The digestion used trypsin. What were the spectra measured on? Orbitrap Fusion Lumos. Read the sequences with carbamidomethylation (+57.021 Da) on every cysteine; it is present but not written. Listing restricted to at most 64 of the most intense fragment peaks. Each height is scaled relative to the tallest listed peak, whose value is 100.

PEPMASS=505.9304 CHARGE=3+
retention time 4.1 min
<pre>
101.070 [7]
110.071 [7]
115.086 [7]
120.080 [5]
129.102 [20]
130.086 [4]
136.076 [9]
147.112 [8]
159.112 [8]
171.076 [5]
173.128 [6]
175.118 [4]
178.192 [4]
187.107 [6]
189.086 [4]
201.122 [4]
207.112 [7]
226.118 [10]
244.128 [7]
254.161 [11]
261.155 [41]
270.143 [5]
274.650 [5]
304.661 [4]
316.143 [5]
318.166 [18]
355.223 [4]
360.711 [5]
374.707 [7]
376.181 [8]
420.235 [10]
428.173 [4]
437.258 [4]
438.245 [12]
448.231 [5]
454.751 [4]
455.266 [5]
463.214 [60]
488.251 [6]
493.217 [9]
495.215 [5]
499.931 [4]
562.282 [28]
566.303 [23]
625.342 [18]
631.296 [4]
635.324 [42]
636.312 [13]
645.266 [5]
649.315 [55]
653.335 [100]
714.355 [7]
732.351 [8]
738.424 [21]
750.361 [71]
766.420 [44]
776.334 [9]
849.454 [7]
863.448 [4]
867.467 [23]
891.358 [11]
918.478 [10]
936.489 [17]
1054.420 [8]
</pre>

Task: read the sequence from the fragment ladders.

The precursor's neutral mass is 1514.769 Da, given m/z 505.9304 and charge 3+.

We read the y series from the C-terminus, starting from water plus a proton (19.018):
y1 147.112: +128.094 = K
y2 261.155: +114.043 = N
y3 376.181: +115.026 = D
y4 463.214: +87.033 = S
y5 562.282: +99.068 = V
y6 649.315: +87.033 = S
y7 750.361: +101.046 = T
y8 863.448: +113.087 = L/I
MH+ exceeds the last y ion by 652.33, corresponding to a gap (residues unknown)

b ladder, read from the N-terminal end, beginning with a proton (1.007):
b2 254.161: +253.154 = possibly P + R (order not shown)
b4 438.245: +184.084 = possibly P + S (order not shown)
b5 566.303: +128.058 = Q
b6 653.335: +87.032 = S
b7 766.420: +113.085 = L/I
b8 867.467: +101.047 = T

Reading, N- to C-terminus: [gap 253.154][gap 184.084]QSLTSVSDNK (unresolved stretches are given as masses). Any L could be I.

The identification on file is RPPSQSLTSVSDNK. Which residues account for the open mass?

RP accounts for the 253.154 gap (calc. 253.154).
PS accounts for the 184.084 gap (calc. 184.085).
Calculated mass 1514.769 Da; observed 1514.769 Da.

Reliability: very high, 99%
Peak identities: 101.070 Imm-Q, 129.102 y1-H2O, 130.086 y1-NH3, 147.112 y1, 159.112 int. SV-CO, 171.076 int. TS-H2O, 173.128 int. SL-CO, 187.107 int. SV, 189.086 int. TS, 201.122 int. SL, 244.128 y2-NH3, 254.161 b2, 261.155 y2, 274.650 b5-H2O++, 318.166 b6-H2O++, 374.707 b7-H2O++, 376.181 y3, 420.235 b4-H2O, 438.245 b4, 463.214 y4, 562.282 y5, 566.303 b5, 625.342 a6, 635.324 b6-H2O, 636.312 b6-NH3, 649.315 y6, 653.335 b6, 732.351 y7-H2O, 738.424 a7, 750.361 y7, 766.420 b7, 849.454 b8-H2O, 863.448 y8, 867.467 b8, 936.489 b9-H2O